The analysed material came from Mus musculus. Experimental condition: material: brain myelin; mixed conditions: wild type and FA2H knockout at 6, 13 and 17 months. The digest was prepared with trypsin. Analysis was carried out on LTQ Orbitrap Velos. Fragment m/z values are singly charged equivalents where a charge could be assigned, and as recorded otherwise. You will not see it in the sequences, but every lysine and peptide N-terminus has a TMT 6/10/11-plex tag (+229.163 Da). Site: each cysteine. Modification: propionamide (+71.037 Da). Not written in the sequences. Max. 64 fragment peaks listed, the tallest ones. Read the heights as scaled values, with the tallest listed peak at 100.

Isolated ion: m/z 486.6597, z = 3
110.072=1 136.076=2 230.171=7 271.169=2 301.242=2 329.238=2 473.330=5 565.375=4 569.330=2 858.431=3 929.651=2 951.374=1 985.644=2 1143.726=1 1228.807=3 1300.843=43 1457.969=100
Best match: VAEVKPK - highly likely, 90%
Mods: only the fixed ones | Formula: C59[13C]12H123N12[15N]3O16 | Species: Mus musculus | Order taken from the database: A2-E3, V4-K5, P6-K7
Peak labels:
1457.969 → precursor
230.171 → tag ion
473.330 → y2
565.375 → y6 2+
985.644 → b5
329.238 → b1
301.242 → a1
929.651 → y4